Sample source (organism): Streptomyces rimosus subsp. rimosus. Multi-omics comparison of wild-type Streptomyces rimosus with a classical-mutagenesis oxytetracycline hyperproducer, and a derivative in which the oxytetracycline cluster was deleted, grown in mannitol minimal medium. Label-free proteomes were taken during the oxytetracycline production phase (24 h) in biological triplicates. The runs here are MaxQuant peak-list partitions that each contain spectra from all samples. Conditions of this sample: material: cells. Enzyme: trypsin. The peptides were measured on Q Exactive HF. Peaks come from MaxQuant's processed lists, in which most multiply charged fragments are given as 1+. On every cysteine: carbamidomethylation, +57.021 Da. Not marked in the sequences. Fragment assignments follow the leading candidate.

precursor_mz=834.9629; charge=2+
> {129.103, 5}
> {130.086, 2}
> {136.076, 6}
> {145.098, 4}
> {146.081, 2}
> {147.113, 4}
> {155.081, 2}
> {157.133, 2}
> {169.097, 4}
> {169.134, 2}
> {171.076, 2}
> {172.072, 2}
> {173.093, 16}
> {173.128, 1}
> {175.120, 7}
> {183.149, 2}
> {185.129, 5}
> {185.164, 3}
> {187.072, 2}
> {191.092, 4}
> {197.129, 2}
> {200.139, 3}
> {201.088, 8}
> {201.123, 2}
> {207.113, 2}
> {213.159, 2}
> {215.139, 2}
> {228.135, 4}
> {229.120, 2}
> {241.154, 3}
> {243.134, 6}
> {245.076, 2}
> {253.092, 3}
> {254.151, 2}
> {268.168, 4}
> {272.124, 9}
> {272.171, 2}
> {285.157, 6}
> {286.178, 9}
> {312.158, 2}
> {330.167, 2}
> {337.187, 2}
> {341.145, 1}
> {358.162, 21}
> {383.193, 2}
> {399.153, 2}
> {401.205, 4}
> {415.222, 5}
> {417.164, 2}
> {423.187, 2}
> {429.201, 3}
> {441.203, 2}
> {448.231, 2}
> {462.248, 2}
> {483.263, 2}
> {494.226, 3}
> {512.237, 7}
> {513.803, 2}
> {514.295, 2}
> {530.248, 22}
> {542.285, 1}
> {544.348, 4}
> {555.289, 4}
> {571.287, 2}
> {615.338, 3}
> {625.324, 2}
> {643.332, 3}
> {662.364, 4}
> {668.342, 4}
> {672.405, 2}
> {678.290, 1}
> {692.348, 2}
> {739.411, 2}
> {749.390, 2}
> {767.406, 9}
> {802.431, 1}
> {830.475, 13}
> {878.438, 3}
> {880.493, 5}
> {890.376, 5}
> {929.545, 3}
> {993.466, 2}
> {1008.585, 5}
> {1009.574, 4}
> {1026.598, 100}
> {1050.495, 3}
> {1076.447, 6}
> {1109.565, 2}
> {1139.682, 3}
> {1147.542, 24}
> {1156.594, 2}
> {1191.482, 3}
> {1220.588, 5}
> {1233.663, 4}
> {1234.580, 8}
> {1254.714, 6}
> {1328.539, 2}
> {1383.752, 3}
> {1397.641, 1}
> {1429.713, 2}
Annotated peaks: 147.113 -> y1 +K, 544.348 -> y5, 672.405 -> y6 +Q, 830.475 -> y8 +GT, 929.545 -> y9 +V, 1026.598 -> y10 +P, 513.803 -> y10^2, 1139.682 -> y11 +I, 1254.714 -> y12 +D, 1383.752 -> y13 +E, 173.093 -> b2 +TA, 286.178 -> b3 +L, 415.222 -> b4 +E, 530.248 -> b5 +D, 643.332 -> b6 +I, 129.103 -> y1-H2O, 130.086 -> y1-NH3, 1008.585 -> y10-H2O, 1009.574 -> y10-NH3, 155.081 -> b2-H2O, 268.168 -> b3-H2O, 512.237 -> b5-H2O, 625.324 -> b6-H2O, 145.098 -> a2, 615.338 -> a6, 157.133 -> int. AL-CO, 169.134 -> int. PV-CO, 185.129 -> int. AL, 185.164 -> int. VI-CO, 197.129 -> int. PV, 200.139 -> int. QV-CO, 201.123 -> int. DI-CO, 213.159 -> int. VI, 215.139 -> int. LE-CO, 228.135 -> int. QV, 229.120 -> int. DI, 243.134 -> int. LE, 245.076 -> int. ED, 254.151 -> int. PVG, 285.157 -> int. GQV, 358.162 -> int. LED, 429.201 -> int. ALED
Candidate: TALEDIPVGTQGQVIK
Confidence: very strong
Modifications: none; Molecular formula: C73H125N19O25; Theoretical neutral mass: 1667.9094 Da; Explained intensity: 60%; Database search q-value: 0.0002; Measured neutral mass: 1667.911 Da; Residues the ladder does not order: T1-A2, G9-T10, G12-I15